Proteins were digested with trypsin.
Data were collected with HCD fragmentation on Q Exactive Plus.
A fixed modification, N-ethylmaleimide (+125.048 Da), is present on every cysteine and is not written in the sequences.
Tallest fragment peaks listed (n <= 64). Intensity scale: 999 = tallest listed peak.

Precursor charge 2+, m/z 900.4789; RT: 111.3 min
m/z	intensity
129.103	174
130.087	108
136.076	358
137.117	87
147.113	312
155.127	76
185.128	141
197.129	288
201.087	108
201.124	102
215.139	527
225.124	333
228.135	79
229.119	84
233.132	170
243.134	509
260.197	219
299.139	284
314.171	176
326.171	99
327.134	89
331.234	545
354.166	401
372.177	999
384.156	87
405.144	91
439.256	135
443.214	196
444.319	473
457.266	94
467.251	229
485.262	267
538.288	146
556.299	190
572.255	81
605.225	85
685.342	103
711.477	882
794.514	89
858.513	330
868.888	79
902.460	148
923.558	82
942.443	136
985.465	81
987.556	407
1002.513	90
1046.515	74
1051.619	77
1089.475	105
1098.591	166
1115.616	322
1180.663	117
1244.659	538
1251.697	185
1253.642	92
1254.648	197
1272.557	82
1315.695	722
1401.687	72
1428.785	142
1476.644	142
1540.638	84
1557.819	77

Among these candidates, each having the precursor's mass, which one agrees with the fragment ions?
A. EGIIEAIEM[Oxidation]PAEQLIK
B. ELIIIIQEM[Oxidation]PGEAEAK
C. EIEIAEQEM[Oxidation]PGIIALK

C, sequence EIEIAEQEM[Oxidation]PGIIALK.

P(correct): 0.99
Marked peaks:
* 372.18 = b3
* 711.48 = y7
* 1315.70 = y12
* 331.23 = y3
* 1244.66 = y11
* 215.14 = a2
* 243.13 = b2
* 444.32 = y4
* 987.56 = y9
* 354.17 = b3-H2O
* 225.12 = b2-H2O
* 858.51 = y8
* 1115.62 = y10
* 147.11 = y1
* 485.26 = b4
* 467.25 = b4-H2O
* 260.20 = y2
* 443.21 = int(EIAE)
* 556.30 = b5
* 1251.70 = y12-CH4SO
* 314.17 = int(EIA)
* 129.10 = y1-H2O
* 1098.59 = y10-NH3
* 538.29 = b5-H2O
* 1428.79 = y13
* 185.13 = int(IA)
* 942.44 = b8
* 1180.66 = y11-CH4SO
* 130.09 = y1-NH3
* 201.09 = int(AE)
* 1089.48 = b9
* 685.34 = b6
* 457.27 = a4
* 405.14 = int(QEM[Oxidation])
* 794.51 = y8-CH4SO
* 923.56 = y9-CH4SO
* 1557.82 = y14
* 1051.62 = y10-CH4SO